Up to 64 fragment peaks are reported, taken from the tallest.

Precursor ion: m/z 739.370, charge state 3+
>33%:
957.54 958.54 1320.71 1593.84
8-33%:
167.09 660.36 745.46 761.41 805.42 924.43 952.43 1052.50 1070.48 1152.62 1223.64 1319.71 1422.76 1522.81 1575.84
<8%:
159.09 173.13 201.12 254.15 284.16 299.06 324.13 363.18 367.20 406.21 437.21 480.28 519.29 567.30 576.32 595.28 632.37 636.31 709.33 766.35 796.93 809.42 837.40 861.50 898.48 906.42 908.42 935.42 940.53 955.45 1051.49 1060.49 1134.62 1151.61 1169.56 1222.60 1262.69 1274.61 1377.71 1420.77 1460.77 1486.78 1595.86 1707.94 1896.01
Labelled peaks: {"y3 +GYK": 367.20, "y4 +L": 480.28, "y8": 955.45, "y9 +D": 1070.48, "y10 +V": 1169.56, "b3 +GEH": 324.13, "b4 +I": 437.21, "b8": 805.42}
Ranking:
1. GEHIPATVLEVDSC[Carbamidomethyl]EVLGYK (good)
Mods: carbamidomethylation on C14
Elemental formula: C97H154N24O33S
Cleavages seen: 8 of 19
From protein: Large ribosomal subunit protein uL3m (CAALFM_CR00490WA, A0A1D8PRP6)
Taxon: Candida albicans
Neutral mass: 2215.088 Da
Order not fixed by the main ion series: G1-H3, P5-V8, L9-E10, S13-V16, G18-K20

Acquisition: Derived from Candida albicans. The study develops mass spectrometry and bioinformatics pipelines to detect low-level amino acid misincorporation across the Candida albicans proteome. It compares a wild-type strain with an engineered strain that misincorporates leucine at high levels at CUG codons. Each lysate was split into 8 gel fractions, and the fractions were reinjected using exclusion lists. The sample: strain: T0; genotype: wild type; material: cells; medium: YPD; time: exponential phase (OD 1.0-1.5). Proteins were digested with trypsin. Run on Q Exactive.